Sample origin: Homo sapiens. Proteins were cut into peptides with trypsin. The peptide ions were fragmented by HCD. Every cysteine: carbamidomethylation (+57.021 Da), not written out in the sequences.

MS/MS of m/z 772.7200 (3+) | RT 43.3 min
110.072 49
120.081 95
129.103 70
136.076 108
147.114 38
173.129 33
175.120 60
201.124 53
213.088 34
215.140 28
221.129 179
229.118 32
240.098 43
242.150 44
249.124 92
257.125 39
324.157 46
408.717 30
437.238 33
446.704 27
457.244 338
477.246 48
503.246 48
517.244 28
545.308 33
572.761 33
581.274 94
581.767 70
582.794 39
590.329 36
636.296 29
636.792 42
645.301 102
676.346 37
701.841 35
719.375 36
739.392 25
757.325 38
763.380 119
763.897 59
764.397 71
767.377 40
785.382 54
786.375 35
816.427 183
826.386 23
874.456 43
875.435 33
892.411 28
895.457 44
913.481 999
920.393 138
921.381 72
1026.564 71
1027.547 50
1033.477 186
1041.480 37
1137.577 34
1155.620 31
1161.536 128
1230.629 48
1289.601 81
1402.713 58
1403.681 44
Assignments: 147.114 -> y(1)+ +K; 477.246 -> y(4)+ +GSW; 590.329 -> y(5)+ +I; 719.375 -> y(6)+ +E; 816.427 -> y(7)+ +P; 408.717 -> y(7)++; 913.481 -> y(8)+ +P; 457.244 -> y(8)++; 1026.564 -> y(9)+ +L; 249.124 -> b(2)+ +TF; 757.325 -> b(7)+; 920.393 -> b(8)+ +Y; 1033.477 -> b(9)+ +L; 517.244 -> b(9)++; 1161.536 -> b(10)+ +Q; 581.274 -> b(10)++; 1289.601 -> b(11)+ +Q; 645.301 -> b(11)++; 701.841 -> b(12)++ +L; 129.103 -> y(1)-H2O+; 572.761 -> b(10)-NH3++; 636.296 -> b(11)-H2O++; 636.792 -> b(11)-NH3++; 221.129 -> a(2)+; 242.150 -> int. LQ; 257.125 -> int. QQ; 324.157 -> int. PPE; 437.238 -> int. LPPE; 110.072 -> imm. H; 120.081 -> imm. F; 136.076 -> imm. Y
Assignment: TFAADHNYLQQLPPEIGSWK via the M+1 peak
Estimated probability: 0.90
Chemical formula: C107H155N27O31
Calculated monoisotopic mass: 2314.1382 Da
Cleavages seen: 12 of 19
Protein: Erbin (ERBIN, Q96RT1)
Taxon: Homo sapiens
Observed mass: 2315.138 Da (M+1 peak)